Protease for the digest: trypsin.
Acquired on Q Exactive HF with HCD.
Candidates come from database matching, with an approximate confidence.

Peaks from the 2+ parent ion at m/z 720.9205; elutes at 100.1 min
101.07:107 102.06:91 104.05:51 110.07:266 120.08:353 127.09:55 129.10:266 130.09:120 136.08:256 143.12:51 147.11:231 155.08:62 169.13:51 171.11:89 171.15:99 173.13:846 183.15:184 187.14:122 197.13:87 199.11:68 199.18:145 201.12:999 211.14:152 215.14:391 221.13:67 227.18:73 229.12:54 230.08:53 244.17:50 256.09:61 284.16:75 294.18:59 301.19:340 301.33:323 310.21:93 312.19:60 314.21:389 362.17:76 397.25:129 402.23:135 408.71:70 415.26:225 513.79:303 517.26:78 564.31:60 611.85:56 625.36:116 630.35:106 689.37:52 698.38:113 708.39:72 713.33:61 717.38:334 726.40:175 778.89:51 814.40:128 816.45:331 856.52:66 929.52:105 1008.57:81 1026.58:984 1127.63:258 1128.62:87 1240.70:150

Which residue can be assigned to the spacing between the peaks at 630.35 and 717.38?
Spacing 87.03 -> serine (S), residue mass 87.03.

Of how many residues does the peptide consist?
14 residues long.

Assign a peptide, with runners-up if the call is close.
SILTPLVSLDTPGK
Assignment confidence: 99%
Other possibilities: nothing close

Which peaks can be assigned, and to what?
147.11	y1
301.19	y3
402.23	y4
517.26	y5
630.35	y6
717.38	y7
816.45	y8
929.52	y9
1026.58	y10
513.79	y10^2
1127.63	y11
564.31	y11^2
1240.70	y12
201.12	b2
314.21	b3
415.26	b4
129.10	y1-H2O
130.09	y1-NH3
284.16	y3-NH3
1008.57	y10-H2O
611.85	y12-H2O^2
397.25	b4-H2O
173.13	a2
127.09	int. PG-CO
155.08	int. PG
171.11	int. TP-CO
183.15	int. PL-CO
187.14	int. LT-CO
197.13	int. LT-H2O
199.11	int. TP
199.18	int. IL-CO
211.14	int. PL
215.14	int. LT
227.18	int. IL
229.12	int. LD
294.18	int. LTP-H2O
310.21	int. PLV
312.19	int. LTP
625.36	int. PLVSLD

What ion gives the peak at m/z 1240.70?
mz=1240.70; ion=y12; description=the last 12 residues (LTPLVSLDTPGK), charge 1+